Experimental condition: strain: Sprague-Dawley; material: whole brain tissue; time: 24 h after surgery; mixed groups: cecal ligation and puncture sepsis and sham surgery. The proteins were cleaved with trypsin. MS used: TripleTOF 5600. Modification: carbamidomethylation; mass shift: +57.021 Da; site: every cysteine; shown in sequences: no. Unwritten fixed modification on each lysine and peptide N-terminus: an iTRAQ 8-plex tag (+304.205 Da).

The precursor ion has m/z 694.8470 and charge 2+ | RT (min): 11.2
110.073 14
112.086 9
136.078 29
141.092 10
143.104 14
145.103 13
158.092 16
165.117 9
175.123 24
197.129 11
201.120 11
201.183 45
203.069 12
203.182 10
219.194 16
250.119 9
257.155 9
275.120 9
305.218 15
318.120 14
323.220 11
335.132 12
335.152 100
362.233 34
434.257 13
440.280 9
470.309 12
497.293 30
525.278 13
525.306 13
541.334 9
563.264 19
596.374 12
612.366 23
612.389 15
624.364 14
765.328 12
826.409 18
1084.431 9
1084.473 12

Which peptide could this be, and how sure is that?
GYVSDIDCR
Match confidence: 0.99
Not ruled out: none close

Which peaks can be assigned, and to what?
136.078 = imm Y; 158.092 = y1-NH3; 175.123 = y1; 203.069 = internal SD; 318.120 = y2-NH3; 335.152 = y2; 362.233 = b1; 497.293 = a2; 525.306 = b2; 563.264 = y4; 596.374 = a3; 624.364 = b3; 765.328 = y6; 826.409 = b5